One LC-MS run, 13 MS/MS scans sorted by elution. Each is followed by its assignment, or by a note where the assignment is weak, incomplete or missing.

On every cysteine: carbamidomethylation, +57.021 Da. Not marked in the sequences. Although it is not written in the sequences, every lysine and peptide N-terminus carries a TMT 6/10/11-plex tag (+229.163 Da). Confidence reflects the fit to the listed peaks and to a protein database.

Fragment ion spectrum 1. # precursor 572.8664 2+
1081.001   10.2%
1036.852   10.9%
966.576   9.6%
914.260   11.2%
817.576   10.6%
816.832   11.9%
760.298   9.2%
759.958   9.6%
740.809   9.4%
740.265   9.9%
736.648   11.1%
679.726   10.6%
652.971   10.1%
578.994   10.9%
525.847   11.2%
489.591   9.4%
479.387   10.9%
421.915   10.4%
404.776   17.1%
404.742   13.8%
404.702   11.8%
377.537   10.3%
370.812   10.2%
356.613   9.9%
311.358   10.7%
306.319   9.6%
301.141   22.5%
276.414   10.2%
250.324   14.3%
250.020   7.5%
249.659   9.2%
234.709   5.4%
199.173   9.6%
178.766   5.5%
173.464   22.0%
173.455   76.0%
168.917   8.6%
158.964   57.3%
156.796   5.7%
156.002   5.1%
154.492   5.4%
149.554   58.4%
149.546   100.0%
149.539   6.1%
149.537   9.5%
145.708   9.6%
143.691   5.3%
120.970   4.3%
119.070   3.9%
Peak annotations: no assignments
Matches: not identified

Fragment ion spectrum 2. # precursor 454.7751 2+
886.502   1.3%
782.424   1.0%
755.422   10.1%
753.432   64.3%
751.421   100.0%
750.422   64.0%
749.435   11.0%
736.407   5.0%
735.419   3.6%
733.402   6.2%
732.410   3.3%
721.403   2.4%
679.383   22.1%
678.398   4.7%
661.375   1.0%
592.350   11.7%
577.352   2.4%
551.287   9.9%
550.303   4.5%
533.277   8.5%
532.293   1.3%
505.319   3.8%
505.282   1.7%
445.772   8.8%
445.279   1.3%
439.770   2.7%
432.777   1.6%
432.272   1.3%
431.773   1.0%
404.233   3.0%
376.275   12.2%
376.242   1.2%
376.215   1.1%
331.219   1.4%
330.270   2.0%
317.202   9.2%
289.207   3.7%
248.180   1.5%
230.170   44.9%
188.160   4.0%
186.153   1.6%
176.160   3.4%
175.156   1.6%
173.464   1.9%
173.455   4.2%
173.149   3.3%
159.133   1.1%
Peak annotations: no assignments
Matches: no peptide assigned

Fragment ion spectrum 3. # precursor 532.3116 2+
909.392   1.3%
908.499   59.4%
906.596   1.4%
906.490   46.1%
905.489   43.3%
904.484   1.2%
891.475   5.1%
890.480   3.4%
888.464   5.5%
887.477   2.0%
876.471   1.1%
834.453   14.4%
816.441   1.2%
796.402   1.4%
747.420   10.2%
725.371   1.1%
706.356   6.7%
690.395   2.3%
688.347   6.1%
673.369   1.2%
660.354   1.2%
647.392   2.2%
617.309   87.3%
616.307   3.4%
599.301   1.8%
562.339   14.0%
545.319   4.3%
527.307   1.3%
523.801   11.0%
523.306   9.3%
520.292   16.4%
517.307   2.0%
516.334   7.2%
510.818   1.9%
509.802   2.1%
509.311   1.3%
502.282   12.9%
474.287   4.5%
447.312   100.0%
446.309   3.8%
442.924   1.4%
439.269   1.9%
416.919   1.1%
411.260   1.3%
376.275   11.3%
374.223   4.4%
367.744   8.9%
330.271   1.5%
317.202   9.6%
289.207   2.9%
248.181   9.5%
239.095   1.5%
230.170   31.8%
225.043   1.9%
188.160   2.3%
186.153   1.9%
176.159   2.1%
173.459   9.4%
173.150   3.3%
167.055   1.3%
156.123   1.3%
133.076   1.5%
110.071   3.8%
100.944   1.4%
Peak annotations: no assignments
Matches: no peptide assigned

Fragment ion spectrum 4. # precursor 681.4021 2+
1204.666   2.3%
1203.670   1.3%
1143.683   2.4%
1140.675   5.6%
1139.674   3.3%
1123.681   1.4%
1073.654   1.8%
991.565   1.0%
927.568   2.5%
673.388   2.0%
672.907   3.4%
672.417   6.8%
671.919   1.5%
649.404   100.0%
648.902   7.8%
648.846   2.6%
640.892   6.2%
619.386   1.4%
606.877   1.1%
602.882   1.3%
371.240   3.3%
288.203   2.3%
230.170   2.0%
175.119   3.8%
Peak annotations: 175.119 [y1 +R]; 371.240 [y3 +PV]; 991.565 [b4]; 927.568 [b4-CH4SO]; 1123.681 [b6-CH4SO]; 649.404 [parent-CH4SO++]; 230.170 [intact tag]
Matches:
1. M[Oxidation]KQEPVR (90%)

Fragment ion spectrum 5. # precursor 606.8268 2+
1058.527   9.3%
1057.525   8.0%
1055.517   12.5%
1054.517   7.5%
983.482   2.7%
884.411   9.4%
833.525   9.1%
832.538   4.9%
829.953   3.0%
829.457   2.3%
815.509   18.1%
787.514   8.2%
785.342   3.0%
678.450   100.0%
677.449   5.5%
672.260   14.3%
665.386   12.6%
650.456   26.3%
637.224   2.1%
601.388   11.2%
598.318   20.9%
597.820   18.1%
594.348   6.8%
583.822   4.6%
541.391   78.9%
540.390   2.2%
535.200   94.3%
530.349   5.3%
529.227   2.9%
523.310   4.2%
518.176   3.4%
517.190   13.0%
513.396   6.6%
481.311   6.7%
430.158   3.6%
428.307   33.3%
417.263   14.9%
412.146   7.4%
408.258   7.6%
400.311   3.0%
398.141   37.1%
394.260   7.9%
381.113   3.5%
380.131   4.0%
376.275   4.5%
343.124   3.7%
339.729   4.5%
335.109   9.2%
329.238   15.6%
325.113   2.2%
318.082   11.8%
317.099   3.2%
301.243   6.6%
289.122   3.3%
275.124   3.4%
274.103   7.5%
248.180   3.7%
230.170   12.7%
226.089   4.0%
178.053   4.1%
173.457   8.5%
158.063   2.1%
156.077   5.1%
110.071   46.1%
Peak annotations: no assignments
Matches: no confident match

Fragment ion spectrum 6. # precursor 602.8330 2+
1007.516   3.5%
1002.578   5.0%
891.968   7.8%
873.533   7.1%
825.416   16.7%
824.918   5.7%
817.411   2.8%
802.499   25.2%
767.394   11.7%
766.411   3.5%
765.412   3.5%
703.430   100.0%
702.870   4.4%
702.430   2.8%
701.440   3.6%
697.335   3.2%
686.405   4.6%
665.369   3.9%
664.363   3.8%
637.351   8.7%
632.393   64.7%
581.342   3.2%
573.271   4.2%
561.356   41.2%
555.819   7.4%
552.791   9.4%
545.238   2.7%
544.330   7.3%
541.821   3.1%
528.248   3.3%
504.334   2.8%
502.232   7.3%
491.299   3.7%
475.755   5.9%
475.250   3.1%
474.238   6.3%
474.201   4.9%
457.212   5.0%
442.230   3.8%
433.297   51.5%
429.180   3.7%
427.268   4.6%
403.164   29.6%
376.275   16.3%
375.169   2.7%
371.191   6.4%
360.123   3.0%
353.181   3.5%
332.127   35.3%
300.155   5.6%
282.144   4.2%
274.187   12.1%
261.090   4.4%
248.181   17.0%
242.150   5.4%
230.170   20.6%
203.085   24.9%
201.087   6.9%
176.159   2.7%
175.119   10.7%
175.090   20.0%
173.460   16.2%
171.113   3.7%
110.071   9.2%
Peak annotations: no assignments
Matches: no reliable match

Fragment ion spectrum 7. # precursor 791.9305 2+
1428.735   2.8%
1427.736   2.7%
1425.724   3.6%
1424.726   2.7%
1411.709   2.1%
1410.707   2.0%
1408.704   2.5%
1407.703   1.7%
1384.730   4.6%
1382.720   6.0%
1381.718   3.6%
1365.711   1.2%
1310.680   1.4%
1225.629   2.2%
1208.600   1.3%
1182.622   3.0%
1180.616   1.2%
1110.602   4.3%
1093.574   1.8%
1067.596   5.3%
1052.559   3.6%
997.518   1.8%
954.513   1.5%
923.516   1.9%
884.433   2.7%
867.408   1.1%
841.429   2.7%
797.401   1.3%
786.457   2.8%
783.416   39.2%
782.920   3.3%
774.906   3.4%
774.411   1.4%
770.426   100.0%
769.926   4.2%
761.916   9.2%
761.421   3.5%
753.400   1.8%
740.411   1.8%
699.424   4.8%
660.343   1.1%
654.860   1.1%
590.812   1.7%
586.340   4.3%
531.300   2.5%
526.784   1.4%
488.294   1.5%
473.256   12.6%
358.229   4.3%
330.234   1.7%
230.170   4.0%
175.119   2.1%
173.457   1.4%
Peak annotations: no assignments
Matches: unknown

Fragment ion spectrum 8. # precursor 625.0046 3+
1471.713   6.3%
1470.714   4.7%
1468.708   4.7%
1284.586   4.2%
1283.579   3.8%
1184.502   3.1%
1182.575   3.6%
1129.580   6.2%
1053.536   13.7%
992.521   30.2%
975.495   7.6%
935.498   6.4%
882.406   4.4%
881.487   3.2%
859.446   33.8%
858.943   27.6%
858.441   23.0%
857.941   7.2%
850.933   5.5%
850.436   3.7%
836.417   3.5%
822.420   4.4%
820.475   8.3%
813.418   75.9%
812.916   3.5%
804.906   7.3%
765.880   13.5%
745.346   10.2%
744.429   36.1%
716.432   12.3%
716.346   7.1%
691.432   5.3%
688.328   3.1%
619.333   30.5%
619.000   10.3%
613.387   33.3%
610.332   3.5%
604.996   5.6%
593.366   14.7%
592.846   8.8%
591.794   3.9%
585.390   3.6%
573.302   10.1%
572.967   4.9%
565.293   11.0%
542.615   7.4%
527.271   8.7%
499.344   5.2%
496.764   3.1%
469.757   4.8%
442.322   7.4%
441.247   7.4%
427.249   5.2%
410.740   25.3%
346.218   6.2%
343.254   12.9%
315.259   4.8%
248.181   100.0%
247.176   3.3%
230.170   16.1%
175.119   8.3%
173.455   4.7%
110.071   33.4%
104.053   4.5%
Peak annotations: no assignments
Matches: no reliable match

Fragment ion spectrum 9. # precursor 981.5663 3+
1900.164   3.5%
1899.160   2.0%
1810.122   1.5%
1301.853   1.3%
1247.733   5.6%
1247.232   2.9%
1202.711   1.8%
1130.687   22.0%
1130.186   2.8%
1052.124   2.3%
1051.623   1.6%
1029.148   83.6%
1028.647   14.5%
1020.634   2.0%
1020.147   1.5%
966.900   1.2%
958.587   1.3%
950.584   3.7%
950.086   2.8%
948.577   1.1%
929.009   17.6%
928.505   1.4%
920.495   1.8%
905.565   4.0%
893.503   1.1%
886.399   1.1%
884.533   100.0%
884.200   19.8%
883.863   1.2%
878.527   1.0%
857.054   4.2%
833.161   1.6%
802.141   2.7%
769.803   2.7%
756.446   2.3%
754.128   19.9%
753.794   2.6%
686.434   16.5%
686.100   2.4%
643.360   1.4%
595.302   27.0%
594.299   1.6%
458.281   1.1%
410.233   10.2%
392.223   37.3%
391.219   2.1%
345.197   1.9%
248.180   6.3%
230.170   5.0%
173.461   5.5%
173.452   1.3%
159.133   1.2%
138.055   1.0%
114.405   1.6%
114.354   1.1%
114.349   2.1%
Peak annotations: no assignments
Matches: unidentified

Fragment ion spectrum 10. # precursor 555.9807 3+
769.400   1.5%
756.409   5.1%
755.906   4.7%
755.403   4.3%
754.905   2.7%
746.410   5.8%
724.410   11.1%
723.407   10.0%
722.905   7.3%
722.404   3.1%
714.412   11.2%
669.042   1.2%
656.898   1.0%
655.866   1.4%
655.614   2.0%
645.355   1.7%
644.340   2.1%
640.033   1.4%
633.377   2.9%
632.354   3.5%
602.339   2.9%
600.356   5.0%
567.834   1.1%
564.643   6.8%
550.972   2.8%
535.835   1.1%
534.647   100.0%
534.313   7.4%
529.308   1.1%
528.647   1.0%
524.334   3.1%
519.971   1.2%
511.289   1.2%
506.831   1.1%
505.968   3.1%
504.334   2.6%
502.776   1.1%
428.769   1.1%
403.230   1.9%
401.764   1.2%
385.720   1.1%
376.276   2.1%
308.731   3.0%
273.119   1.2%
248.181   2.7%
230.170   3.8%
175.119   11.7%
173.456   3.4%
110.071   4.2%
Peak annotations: 175.119 [y1 +R]; 403.230 [y3 +ID]; 645.355 [y5 +LE]; 746.410 [y6 +T]; 511.289 [b5++]; 567.834 [b6++ +L]; 632.354 [b7++ +E]; 273.119 [y2-NH3]; 502.776 [b5-NH3++]; 534.647 [parent-CH4SO+++]; 230.170 [intact tag]
Matches:
1. GKM[Oxidation]ETLEIDR (90%)

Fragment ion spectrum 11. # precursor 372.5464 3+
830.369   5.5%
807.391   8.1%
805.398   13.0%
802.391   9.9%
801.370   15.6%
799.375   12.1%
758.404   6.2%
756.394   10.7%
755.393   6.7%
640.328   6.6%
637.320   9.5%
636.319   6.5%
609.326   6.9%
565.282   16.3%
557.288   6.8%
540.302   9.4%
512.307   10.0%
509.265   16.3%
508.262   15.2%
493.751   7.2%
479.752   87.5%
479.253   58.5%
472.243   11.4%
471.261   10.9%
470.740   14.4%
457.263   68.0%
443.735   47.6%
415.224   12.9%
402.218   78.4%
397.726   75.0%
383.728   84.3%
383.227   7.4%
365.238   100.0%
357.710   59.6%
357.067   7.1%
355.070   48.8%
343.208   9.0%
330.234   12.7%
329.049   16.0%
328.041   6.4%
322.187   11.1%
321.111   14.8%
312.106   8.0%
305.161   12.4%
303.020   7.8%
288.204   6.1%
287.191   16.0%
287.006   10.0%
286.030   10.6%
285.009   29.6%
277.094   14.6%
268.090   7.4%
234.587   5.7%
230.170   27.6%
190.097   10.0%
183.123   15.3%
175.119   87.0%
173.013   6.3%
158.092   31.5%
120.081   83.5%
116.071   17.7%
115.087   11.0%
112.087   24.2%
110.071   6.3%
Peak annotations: no assignments
Matches: unassigned

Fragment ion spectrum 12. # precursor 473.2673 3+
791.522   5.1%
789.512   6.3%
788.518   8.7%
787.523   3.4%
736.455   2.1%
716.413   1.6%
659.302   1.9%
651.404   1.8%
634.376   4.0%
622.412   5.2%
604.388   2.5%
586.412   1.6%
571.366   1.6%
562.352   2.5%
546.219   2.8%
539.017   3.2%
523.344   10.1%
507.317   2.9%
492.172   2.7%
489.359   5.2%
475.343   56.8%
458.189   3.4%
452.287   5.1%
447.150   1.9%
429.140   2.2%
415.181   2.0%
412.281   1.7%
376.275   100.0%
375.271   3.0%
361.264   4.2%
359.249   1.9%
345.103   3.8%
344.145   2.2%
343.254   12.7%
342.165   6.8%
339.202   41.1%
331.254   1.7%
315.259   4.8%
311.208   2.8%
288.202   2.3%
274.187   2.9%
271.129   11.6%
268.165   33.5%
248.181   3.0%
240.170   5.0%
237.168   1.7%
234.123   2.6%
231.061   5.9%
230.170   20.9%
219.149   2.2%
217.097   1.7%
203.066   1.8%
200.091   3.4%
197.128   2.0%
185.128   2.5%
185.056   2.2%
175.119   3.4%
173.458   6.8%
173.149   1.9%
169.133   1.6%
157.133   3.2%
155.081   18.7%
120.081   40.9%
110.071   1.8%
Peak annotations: no assignments
Matches: none found

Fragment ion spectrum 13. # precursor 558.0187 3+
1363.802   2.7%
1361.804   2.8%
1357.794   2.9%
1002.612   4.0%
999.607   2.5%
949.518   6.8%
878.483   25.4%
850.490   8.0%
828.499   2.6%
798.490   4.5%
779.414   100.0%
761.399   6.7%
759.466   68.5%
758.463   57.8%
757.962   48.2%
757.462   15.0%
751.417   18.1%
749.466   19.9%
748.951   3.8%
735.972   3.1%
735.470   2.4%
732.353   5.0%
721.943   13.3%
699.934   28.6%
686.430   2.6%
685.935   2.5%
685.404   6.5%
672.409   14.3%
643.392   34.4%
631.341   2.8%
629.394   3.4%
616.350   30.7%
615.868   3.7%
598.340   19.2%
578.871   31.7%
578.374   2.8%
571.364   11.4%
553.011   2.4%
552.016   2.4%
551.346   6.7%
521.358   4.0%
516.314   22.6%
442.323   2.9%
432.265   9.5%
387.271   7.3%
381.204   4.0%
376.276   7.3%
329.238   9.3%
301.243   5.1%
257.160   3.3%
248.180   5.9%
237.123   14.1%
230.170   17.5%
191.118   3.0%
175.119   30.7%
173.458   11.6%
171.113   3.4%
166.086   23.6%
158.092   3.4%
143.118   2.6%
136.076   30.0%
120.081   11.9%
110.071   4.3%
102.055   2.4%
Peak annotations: 175.119 [y1 +R]; 387.271 [y3 +LV]; 516.314 [y4 +E]; 631.341 [y5 +D]; 551.346 [y7++ +LK]; 615.868 [y8++ +E]; 672.409 [y9++ +L]; 329.238 [b1 +V]; 442.323 [b2 +L]; 571.364 [b3 +E]; 521.358 [b5++ +LK]; 578.871 [b6++ +D]; 643.392 [b7++ +E]; 699.934 [b8++ +L]; 749.466 [b9++ +V]; 158.092 [y1-NH3]; 257.160 [y2-NH3]; 301.243 [a1]; 552.016 [parent-H2O+++]; 102.055 [E immonium]; 230.170 [intact tag]
Matches:
1. VLELKDELVR (98%)

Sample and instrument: Organism of origin: Homo sapiens. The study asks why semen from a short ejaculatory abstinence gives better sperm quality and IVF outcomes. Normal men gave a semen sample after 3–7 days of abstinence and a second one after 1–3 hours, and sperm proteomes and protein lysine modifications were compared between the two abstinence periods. Sample conditions: material: sperm from semen; clinical group: normal. Proteolysis: trypsin. Acquired on Orbitrap Fusion with HCD.